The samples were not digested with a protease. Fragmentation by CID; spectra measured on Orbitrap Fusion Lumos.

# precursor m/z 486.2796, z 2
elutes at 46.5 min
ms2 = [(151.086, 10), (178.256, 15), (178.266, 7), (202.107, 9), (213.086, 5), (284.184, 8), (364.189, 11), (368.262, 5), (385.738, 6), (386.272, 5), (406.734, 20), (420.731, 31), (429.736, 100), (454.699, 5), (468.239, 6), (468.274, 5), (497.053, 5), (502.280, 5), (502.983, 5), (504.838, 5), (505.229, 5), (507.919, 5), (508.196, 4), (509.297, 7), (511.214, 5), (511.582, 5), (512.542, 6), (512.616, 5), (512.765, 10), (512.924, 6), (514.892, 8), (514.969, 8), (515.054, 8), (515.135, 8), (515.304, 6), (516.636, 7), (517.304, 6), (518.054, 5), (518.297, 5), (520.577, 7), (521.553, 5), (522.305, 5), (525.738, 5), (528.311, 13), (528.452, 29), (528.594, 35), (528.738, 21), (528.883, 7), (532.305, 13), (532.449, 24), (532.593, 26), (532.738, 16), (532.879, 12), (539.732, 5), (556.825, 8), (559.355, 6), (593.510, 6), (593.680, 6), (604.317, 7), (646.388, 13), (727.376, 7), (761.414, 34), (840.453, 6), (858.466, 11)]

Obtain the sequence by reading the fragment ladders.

Neutral precursor mass: 970.545 Da, from m/z 486.2796 at charge 2+.

Stepping through the y ions from the C-terminus, beginning from water plus a proton (19.018):
y 559.355: +540.337 = a gap that this step does not resolve
y 646.388: +87.033 = S
y 761.414: +115.026 = D
y 858.466: +97.052 = P
From the final y ion to the whole peptide (MH+): 113.09 = L/I

The b series goes from the N-terminus, and its starting value is a proton (1.007):
b 727.376: +726.369 = a gap that this step does not resolve
b 840.453: +113.077 = L/I
Spacing between the final b ion and MH+ minus water: 113.09 = L/I

Across the two ladders, b 727.376 to the complement of y 559.355: 314.17 = a gap, perhaps K + W

Sequence with mass gaps: LPDS[314.17]LL. L is written for L/I.

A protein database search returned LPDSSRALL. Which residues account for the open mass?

314.17 = SRA (calculated 314.170)
Peptide mass: 970.545 Da (calculated).

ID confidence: fairly confident, 95%
Lower-ranked matches: IPDKTERL (doubtful, 5%)
Annotated peaks for the leading candidate: 559.355 y5, 646.388 y6, 761.414 y7, 858.466 y8, 429.736 y8++, 727.376 b7, 364.189 b7++, 840.453 b8, 420.731 b8++